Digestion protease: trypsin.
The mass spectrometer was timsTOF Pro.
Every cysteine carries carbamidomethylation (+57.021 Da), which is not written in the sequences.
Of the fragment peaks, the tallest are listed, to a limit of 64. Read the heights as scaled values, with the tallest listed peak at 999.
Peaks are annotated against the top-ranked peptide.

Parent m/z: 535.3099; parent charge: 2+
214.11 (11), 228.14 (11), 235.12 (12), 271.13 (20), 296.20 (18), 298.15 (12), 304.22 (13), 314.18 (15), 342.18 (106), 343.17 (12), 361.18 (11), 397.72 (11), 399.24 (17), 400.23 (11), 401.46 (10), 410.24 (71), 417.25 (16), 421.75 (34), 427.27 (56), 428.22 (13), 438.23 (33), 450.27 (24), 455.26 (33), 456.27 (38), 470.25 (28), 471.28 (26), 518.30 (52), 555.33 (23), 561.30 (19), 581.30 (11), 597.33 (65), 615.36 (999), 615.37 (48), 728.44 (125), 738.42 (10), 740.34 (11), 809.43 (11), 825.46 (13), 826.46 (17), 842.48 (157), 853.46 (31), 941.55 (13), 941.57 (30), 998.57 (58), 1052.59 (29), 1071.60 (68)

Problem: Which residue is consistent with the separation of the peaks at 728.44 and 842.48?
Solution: The observed gap, 114.04, agrees with the residue mass of asparagine (N), 114.04.

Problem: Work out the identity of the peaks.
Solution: y_3 +NKR = 417.25, y_4 +T = 518.30, y_5 +P = 615.36, y_6 +I = 728.44, y_7 +N = 842.48, y_7++ = 421.75, y_8 +V = 941.55, y_8++ = 471.28, y_9 +G = 998.57, b_3 +AGV = 228.14, b_4 +N = 342.18, b_5 +I = 455.26, y_3-NH3 = 400.23, y_7-NH3 = 825.46, b_5-NH3 = 438.23, a_4 = 314.18, a_5 = 427.27

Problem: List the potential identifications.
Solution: AGVNIPTNKR
Confidence: 99%
Lower-ranked matches: none found

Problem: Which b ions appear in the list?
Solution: b3, b4 and b5.

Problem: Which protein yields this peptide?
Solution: Small ribosomal subunit protein uS13 (rpsM, B8H4F6), residues 5 to 14.

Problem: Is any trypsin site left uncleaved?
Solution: 1, on the C-terminal side of K9.

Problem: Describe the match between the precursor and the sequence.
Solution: Error +1.2 ppm vs. calculated m/z 535.3093.